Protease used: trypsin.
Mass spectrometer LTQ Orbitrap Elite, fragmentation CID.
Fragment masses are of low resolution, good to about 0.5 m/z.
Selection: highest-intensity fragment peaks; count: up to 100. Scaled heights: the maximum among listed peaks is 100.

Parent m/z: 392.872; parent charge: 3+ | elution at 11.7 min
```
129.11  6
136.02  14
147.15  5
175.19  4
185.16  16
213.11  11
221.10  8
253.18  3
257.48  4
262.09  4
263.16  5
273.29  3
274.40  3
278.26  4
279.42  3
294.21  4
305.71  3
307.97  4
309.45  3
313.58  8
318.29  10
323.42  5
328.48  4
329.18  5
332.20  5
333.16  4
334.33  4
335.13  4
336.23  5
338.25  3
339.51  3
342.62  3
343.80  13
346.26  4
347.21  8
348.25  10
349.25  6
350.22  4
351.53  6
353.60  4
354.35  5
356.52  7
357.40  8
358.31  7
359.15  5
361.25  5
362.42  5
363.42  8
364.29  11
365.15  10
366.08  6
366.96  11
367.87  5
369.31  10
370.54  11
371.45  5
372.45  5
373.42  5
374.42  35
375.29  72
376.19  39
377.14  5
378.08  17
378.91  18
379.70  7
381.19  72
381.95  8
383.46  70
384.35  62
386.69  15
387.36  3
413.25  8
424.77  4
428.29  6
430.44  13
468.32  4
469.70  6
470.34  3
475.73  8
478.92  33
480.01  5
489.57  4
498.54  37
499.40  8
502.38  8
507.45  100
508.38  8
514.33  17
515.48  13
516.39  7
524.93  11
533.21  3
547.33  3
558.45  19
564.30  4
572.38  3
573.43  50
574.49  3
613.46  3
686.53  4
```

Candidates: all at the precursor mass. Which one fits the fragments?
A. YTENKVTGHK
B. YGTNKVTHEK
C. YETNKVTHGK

B fits best. b and y ions with a match: 7 for A, 13 for B and 7 for C.

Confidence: 0.99
Identified fragments: 136.02 [Imm-Y] | 147.15 [y1] | 221.10 [b2] | 413.25 [y3] | 478.92 [y8(2+)] | 507.45 [y9(2+)] | 514.33 [y4] | 564.30 [b5]